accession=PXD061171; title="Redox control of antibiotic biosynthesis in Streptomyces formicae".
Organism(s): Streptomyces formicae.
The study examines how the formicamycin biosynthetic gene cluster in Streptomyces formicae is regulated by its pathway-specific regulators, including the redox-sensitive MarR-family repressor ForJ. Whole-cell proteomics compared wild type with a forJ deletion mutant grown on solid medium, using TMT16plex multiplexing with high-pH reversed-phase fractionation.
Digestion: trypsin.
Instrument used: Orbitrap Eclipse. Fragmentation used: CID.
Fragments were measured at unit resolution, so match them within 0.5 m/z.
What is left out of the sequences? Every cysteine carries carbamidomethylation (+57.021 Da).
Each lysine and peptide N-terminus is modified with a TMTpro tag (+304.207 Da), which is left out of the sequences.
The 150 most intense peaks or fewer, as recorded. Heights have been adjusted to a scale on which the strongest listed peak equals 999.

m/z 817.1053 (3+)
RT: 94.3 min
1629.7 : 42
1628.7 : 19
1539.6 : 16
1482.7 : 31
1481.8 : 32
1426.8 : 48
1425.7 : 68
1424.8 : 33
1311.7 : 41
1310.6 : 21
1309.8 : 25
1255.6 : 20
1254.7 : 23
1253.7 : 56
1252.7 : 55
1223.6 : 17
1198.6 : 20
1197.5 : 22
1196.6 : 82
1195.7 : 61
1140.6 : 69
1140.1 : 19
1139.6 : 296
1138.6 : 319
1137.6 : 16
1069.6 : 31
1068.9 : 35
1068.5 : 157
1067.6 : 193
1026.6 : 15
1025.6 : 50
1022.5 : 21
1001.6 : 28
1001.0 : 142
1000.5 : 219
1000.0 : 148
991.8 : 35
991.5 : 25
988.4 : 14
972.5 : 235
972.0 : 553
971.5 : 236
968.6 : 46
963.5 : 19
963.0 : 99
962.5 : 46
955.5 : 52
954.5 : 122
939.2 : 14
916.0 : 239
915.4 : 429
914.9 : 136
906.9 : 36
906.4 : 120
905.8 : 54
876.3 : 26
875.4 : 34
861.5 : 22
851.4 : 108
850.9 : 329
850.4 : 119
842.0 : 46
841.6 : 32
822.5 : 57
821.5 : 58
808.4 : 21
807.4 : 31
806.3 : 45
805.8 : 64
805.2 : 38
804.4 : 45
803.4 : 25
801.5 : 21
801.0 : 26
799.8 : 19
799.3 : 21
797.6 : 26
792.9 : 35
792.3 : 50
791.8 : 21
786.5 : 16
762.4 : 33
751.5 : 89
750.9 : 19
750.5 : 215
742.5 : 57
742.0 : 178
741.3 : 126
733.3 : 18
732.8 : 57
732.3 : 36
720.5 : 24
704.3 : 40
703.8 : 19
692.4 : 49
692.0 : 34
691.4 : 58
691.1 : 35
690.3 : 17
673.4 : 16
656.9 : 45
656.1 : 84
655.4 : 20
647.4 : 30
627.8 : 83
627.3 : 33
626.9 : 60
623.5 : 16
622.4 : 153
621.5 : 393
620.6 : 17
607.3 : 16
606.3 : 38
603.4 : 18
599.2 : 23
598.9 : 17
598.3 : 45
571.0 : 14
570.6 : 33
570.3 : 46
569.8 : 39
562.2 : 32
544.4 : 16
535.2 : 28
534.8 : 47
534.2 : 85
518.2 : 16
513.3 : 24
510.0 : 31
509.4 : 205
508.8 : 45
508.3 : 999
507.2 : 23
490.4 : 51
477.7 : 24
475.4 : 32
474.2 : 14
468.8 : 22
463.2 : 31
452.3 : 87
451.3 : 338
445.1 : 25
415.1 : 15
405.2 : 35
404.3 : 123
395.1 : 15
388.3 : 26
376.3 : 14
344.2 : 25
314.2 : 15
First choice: VAMNSFLAGGGDGFAELGK (0.99)
Modified residues: only the fixed ones
Monoisotopic mass: 2448.2968 Da
Precursor error: -1.1 ppm
Explained intensity: 53%
Cleavages seen: 17 of 18
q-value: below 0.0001
Protein's organism: Streptomyces formicae
Marked peaks:
ion	m/z
b1	404.3
b1 13C	405.2
y1	451.3
y1 13C	452.3
b2	475.4
y2	508.3
b9++	598.3
b3	606.3
b3 13C	607.3
y3	621.5
y3 13C	622.4
b10++	626.9
y10++	627.8
b11++	655.4
b4	720.5
b13++	741.3
y4	750.5
y5	821.5
b15++	850.9
b16-H2O++ or b16-NH3++	906.4
b16++	915.4
b6	954.5
b6 13C	955.5
b17-H2O++ or b17-NH3++	963.0
y6	968.6
b17++	972.0
b18++	1000.5
y7	1025.6
y7 13C	1026.6
b7	1067.6
b7 13C	1068.5
b8	1138.6
b9	1195.7
b10	1252.7
b11	1309.8
b11 13C	1310.6
y11	1311.7
b12	1424.8
b13	1481.8
b13 13C	1482.7